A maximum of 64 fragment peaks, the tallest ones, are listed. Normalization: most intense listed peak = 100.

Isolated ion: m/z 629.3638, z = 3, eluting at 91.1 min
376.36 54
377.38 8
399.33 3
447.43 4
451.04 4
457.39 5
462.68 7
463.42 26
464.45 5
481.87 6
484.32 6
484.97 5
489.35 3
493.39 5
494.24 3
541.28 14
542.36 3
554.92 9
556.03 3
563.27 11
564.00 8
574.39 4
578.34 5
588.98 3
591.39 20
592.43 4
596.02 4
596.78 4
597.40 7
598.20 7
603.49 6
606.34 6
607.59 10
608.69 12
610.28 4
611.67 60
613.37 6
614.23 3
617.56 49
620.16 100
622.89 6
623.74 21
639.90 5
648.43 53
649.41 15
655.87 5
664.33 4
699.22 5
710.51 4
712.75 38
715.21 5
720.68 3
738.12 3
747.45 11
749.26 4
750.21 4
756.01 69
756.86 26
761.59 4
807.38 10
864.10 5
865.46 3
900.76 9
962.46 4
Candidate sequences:
#1 K[+229.1629]ENYVVYLGQSK[+229.1629] | fair
#2 [+229.1629]-KENYVVYLGQSK[+229.1629] | speculative
The fragments leave the site open.
Precursor neutral mass: 1885.070 Da
Peaks accounted for (top candidate):
y1	376.36
y2	463.42
y3	591.39
y4	648.43
y5	761.59
b6	962.46
b7(2+)	563.27
b8(2+)	620.16
b10(2+)	712.75
b11(2+)	756.01
precursor-H2O(3+)	623.74
y1 13C	377.38
y2 13C	464.45
y3 13C	592.43
y4 13C	649.41

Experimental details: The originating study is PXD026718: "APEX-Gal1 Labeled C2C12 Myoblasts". The material is from Mus musculus. The sample: strain: C2C12; material: myoblast cells; treatment: APEX-galectin-1 proximity labeling; extract: streptavidin enrichment of biotinylated proteins. Peptides were generated by digestion with trypsin. MS instrument: Orbitrap Fusion | fragmentation: CID. Expect fragment mass errors of up to 0.5 m/z.